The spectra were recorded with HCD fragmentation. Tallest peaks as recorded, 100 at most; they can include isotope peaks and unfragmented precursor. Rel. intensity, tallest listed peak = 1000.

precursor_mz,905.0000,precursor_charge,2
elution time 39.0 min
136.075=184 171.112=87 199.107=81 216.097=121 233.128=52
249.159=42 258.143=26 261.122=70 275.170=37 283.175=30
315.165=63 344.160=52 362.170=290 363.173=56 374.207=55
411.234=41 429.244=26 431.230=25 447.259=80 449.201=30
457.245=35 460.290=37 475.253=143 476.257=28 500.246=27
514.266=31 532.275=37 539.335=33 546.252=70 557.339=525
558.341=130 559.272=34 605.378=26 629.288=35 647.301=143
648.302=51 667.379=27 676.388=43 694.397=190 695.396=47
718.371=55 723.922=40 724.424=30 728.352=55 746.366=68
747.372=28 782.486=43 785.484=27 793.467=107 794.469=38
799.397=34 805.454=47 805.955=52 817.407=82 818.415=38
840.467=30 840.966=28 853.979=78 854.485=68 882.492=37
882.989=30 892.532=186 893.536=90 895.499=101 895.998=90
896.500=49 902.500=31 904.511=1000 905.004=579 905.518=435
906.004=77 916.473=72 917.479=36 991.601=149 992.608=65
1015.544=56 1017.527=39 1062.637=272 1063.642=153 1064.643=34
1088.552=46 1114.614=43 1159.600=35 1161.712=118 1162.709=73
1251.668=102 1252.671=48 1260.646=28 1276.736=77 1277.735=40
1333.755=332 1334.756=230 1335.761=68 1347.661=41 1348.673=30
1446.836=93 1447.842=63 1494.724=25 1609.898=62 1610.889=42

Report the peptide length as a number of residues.
17 residues long.

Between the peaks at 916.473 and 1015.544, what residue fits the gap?
Subtraction gives 99.071, which matches the residue mass of valine (V) (99.068).

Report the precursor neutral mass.
1807.985 Da. Working: subtract the proton mass 1.00728 from the m/z, then multiply by 2.

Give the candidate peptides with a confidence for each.
TPYLGDVAVVVHPGKKE (confidence 0.99)

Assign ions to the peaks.
136.08 -> Y immonium | 171.11 -> a2 | 199.11 -> b2 | 258.14 -> y2-H2O | 283.18 -> PGK internal | 344.16 -> b3-H2O | 362.17 -> b3 | 363.17 -> b3+i | 374.21 -> PYL internal | 431.23 -> PYLG internal | 447.26 -> y8(2+) | 449.20 -> YLGD internal | 457.25 -> b4-H2O | 475.25 -> b4 | 476.26 -> b4+i | 514.27 -> b5-H2O | 532.28 -> b5 | 546.25 -> PYLGD internal | 629.29 -> b6-H2O | 647.30 -> b6 | 648.30 -> b6+i | 718.37 -> a7 | 728.35 -> b7-H2O | 746.37 -> b7 | 747.37 -> b7+i | 799.40 -> b8-H2O | 817.41 -> b8 | 818.42 -> b8+i | 916.47 -> b9 | 917.48 -> b9+i | 1015.54 -> b10 | 1114.61 -> b11 | 1251.67 -> b12 | 1252.67 -> b12+i

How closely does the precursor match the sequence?
The m/z should be 904.9989 in theory, so the error is +1.2 ppm.

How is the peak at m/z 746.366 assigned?
m/z 746.366 = b7; the first 7 residues (TPYLGDV), charge 1+.

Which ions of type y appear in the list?
y8.